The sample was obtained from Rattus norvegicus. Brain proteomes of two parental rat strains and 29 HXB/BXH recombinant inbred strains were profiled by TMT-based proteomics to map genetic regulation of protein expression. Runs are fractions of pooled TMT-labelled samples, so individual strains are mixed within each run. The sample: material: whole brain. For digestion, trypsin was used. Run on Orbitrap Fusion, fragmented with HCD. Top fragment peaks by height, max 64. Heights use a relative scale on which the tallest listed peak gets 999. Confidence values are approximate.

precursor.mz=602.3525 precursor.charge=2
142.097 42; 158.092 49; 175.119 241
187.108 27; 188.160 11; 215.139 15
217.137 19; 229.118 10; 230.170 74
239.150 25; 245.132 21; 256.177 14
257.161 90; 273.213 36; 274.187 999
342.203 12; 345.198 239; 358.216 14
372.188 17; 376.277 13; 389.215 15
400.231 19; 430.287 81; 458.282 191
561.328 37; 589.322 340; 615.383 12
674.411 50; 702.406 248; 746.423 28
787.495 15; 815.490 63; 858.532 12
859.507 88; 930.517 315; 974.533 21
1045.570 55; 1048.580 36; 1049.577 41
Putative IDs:
- [TMT6plex]-DIMLIDVR	0.99
Modifications: a TMT 6/10/11-plex tag on the N-terminus; Chemical formula: C50[13C]4H95N12[15N]O15S; Mass error: +0.7 ppm; Intensity explained: 90%; Residues the ladder does not order: none
Fragment matches: y1-NH3 (158.092) | y1 (175.119) | int(IM-CO) (217.137) | int(ID) (229.118) | tag ion (230.170) | int(IM) (245.132) | y2-H2O (256.177) | y2-NH3 (257.161) | y2 (274.187) | int(LID) (342.203) | b1 (345.198) | int(IML) (358.216) | y3-NH3 (372.188) | y3 (389.215) | a2 (430.287) | b2 (458.282) | a3 (561.328) | b3 (589.322) | y5 (615.383) | a4 (674.411) | b4 (702.406) | y6 (746.423) | a5 (787.495) | b5 (815.490) | y7 (859.507) | b6 (930.517)